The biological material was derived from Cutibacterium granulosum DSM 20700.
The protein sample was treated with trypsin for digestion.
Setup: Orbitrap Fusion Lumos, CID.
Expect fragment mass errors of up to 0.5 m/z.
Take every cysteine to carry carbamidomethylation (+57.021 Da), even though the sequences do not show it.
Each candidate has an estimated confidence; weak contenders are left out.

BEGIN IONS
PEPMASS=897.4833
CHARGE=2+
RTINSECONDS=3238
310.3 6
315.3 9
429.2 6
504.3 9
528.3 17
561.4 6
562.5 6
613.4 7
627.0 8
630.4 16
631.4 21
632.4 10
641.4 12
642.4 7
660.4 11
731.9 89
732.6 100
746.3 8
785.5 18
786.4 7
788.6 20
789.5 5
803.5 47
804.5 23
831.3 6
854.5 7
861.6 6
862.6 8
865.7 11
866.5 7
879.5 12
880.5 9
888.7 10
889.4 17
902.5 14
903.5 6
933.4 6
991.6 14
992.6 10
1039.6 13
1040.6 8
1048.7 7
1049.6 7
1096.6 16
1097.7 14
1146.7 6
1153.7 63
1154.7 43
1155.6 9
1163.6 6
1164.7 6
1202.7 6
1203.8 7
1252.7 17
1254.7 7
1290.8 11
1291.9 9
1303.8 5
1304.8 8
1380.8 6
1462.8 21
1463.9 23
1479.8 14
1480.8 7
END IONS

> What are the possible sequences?
  FAIPLVGGHVGGANELSR (very likely, 90%)

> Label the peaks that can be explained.
504.3	y4
746.3	y7
803.5	y8
902.5	y9
1039.6	y10
1096.6	y11
1153.7	y12
1252.7	y13
627.0	y13++
1462.8	y15
731.9	y15++
788.6	y16++
429.2	b4
641.4	b6
991.6	b10
1048.7	b11
1290.8	b14
785.5	y8-H2O
613.4	a6
888.7	precursor-H2O++
804.5	y8 iso1
903.5	y9 iso1
992.6	b10 iso1
1040.6	y10 iso1
1097.7	y11 iso1
1154.7	y12 iso1
1291.9	b14 iso1
1463.9	y15 iso1